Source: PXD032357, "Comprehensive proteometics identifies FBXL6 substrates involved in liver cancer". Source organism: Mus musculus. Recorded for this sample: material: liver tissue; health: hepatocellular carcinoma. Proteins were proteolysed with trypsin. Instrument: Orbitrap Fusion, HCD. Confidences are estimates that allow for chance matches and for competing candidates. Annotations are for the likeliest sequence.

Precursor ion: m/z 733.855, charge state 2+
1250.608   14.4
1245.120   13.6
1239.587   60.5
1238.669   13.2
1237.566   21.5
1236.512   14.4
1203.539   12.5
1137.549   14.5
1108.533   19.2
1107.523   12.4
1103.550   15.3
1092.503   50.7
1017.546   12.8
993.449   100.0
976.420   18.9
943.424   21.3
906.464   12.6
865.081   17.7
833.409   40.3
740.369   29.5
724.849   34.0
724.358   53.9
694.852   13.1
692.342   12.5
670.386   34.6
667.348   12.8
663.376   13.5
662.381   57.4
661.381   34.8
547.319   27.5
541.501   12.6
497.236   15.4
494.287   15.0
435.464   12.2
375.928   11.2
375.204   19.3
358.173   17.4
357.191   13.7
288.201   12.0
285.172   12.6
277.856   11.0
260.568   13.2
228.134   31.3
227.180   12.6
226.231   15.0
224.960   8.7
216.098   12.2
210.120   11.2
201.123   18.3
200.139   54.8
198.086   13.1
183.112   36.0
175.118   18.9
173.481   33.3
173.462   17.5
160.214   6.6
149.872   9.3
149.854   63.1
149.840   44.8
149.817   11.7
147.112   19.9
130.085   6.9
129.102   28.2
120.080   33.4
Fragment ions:
  147.112 y1 +K
  547.319 y4 +SK(gg)A
  833.409 y7 +GND
  993.449 y8 +C(cam)
  1092.503 y9 +V
  1239.587 y10 +F
  228.134 b2 +QV
  375.204 b3 +F
  129.102 y1-H2O
  130.085 y1-NH3
  201.123 y2-NH3
  976.420 y8-NH3
  210.120 b2-H2O
  357.191 b3-H2O
  358.173 b3-NH3
  200.139 a2
  724.849 precursor-H2O 2+
  120.080 immonium F
Candidate peptides: {"QVFVC(cam)GNDSK(gg)AK": "99%"}
Intensity explained: 40%
Bonds covered: 6 of 11
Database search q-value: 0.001